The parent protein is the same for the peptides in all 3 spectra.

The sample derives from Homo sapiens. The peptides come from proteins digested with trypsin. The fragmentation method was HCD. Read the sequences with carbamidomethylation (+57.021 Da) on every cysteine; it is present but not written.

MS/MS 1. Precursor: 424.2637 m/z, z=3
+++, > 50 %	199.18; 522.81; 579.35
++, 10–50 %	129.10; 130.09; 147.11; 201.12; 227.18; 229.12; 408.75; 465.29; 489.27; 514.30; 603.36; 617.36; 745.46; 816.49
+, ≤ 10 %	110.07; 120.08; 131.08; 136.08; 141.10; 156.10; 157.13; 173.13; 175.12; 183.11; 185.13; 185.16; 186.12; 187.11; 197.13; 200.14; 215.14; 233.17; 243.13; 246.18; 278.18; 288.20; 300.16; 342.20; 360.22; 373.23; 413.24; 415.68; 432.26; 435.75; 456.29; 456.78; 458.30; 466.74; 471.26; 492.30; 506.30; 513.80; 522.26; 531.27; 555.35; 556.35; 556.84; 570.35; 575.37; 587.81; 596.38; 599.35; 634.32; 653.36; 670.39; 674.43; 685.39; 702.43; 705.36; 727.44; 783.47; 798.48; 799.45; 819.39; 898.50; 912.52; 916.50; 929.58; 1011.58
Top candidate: LLDIAKKENVK, confident
Peaks accounted for:
- y9^2+, 522.81
- y10^2+, 579.35
- a2, 199.18
- y1-H2O, 129.10
- y8^2+, 465.29
- LD-CO internal, 201.12
- y7, 816.49
- y5, 617.36
- y1, 147.11
- y7^2+, 408.75
- LD internal, 229.12
- y6, 745.46
- y1-NH3, 130.09
- b2, 227.18
- y9-NH3^2+, 514.30
- y4, 489.27
- y9-H2O^2+, 513.80
- b3, 342.20
- AK internal, 200.14
- y10-H2O^2+, 570.35
- y5-H2O, 599.35
- y2, 246.18
- y6^2+, 373.23
- y3, 360.22
- y4-H2O, 471.26
- y8-NH3^2+, 456.78
- DIA internal, 300.16
- y7-H2O, 798.48
- b8^2+, 456.29
- y8, 929.58
- y6-H2O, 727.44
- IA internal, 185.13
- LDIA internal, 413.24
- IA-CO internal, 157.13

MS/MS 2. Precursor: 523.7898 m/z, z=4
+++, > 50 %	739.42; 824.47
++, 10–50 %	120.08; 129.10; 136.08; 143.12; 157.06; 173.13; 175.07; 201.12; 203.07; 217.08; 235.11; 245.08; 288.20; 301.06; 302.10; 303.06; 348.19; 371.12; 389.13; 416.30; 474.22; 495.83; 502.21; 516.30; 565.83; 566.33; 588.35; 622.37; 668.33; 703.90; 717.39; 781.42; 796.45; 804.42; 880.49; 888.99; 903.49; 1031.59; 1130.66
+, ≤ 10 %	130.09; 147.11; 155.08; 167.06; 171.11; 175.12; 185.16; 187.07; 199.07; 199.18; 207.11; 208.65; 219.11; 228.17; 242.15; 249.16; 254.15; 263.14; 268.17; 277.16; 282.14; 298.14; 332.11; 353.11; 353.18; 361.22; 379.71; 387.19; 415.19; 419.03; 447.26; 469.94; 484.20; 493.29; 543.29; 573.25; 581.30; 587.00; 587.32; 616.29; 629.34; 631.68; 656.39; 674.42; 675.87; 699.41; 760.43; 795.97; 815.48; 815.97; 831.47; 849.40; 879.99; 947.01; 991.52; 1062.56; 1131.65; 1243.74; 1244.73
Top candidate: ISDEGIAYLVKVSEGDLRK, confident
Peaks accounted for:
- y13^2+, 739.42
- y15^2+, 824.47
- y12^2+, 703.90
- y3, 416.30
- y7, 804.42
- y8, 903.49
- y11^2+, 622.37
- SD internal, 203.07
- y1-H2O, 129.10
- a2, 173.13
- DEG internal, 302.10
- y9, 1031.59
- Imm-Y, 136.08
- DE internal, 245.08
- y9^2+, 516.30
- y16^2+, 888.99
- y10^2+ isotope, 566.33
- IAY internal, 348.19
- SDEG internal, 389.13
- y10^2+, 565.83
- b2, 201.12
- SE internal, 217.08
- y5, 588.35
- GI-CO internal, 143.12
- SD-CO internal, 175.07
- a5, 474.22
- AY internal, 235.11
- y6, 717.39
- y16-NH3^2+, 880.49
- y10, 1130.66
- b5, 502.21
- AY-CO internal, 207.11
- VK internal, 228.17
- AYLV internal, 447.26
- YL-CO internal, 249.16
- y14^2+, 795.97
- GI internal, 171.11
- b5-H2O, 484.20
- EG internal, 187.07
- GIA internal, 242.15
- SDE internal, 332.11
- y15-H2O^2+, 815.48
- YL internal, 277.16
- y15-NH3^2+, 815.97
- DEGI internal, 415.19
- y3^2+, 208.65
- b8, 849.40
- b3-H2O, 298.14
- SE-H2O internal, 199.07
- y16-H2O^2+, 879.99
- y1-NH3, 130.09
- y1, 147.11
- y13^3+, 493.29
- y11, 1243.74

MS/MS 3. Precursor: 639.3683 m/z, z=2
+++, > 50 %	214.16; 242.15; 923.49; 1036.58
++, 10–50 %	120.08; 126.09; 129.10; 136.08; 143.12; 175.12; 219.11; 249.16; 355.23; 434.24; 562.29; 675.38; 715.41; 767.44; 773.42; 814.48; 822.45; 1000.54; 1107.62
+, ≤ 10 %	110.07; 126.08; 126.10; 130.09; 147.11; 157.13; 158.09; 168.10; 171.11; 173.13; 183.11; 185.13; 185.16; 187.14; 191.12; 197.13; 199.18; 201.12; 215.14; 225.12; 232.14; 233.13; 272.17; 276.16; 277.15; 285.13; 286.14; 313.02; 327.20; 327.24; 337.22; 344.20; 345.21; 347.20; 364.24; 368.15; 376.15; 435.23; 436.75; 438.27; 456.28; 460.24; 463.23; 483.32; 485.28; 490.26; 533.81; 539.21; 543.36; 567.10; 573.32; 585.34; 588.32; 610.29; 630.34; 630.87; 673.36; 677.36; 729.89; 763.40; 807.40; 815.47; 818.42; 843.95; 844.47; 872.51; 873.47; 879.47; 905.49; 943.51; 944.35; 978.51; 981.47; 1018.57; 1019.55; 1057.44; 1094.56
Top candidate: [Acetyl]-KAITFLQSATR, probable / K[Acetyl]AITFLQSATR, unlikely
The doubt is over which residue is modified.
Peaks accounted for, taking the likeliest candidate:
- y8, 923.49
- y9, 1036.58
- b2, 242.15
- a2, 214.16
- y7, 822.45
- b3, 355.23
- y6, 675.38
- y5, 562.29
- a1, 143.12
- Imm-F, 120.08
- y10, 1107.62
- y1, 175.12
- y4, 434.24
- a3, 327.24
- AI internal, 185.13
- IT internal, 215.14
- y9-H2O, 1018.57
- b4-H2O, 438.27
- b2-NH3, 225.12
- b1, 171.11
- IT-CO internal, 187.14
- AI-CO internal, 157.13
- y8-H2O, 905.49
- b3-H2O, 337.22
- y9-NH3, 1019.55
- b4, 456.28
- b5-H2O, 585.34
- y3, 347.20
- y2, 276.16
- TFLQ internal, 490.26
- y1-NH3, 158.09
- IT-H2O internal, 197.13

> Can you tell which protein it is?
Replication factor C subunit 4 (RFC4, P35249).

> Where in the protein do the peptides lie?
LLDIAKKENVK (211-221), ISDEGIAYLVKVSEGDLRK (222-240), KAITFLQSATR (240-250).

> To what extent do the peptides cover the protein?
40 of 363 residues (11%).